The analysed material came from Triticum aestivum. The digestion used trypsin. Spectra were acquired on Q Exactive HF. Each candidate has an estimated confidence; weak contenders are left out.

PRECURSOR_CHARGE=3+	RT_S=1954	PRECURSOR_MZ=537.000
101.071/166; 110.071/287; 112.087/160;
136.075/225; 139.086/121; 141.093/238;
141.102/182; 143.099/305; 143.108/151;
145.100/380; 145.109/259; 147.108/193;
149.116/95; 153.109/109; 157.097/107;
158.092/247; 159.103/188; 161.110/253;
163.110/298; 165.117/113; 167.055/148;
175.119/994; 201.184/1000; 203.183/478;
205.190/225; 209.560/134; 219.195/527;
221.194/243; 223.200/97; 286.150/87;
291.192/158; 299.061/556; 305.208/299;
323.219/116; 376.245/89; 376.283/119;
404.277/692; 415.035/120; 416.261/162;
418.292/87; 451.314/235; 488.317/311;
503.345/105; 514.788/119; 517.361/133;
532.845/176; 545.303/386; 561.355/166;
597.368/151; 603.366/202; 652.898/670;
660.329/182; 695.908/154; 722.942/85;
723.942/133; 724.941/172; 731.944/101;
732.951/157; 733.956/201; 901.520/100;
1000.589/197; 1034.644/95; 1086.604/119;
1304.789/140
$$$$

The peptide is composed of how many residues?
8 amino acid residues.

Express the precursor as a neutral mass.
1607.978 Da, where the mass equals 3 times (m/z − 1.00728).

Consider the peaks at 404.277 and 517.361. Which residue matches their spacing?
The distance between the peaks is 113.084, which fits the residue mass of leucine or isoleucine (L/I), 113.084.

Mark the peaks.
y1+ at 175.119, y3+ at 416.261, y4+ at 545.303, y5+ at 660.329, y7++ at 603.366, b1+ at 404.277, b2+ at 517.361, b4++ at 532.845, b5++ at 597.368, y1-NH3+ at 158.092, y2-NH3+ at 286.150, a1+ at 376.283, imm Q at 101.071, imm R-NH3 at 112.087

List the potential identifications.
1. [iTRAQ8plex]-VLK[iTRAQ8plex]DELQR (prob. 99%)

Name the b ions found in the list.
b1, b2, b4 and b5.

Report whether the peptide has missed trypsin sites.
Cleavage did not occur after K3; the total is 1.

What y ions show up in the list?
y1, y3, y4, y5 and y7.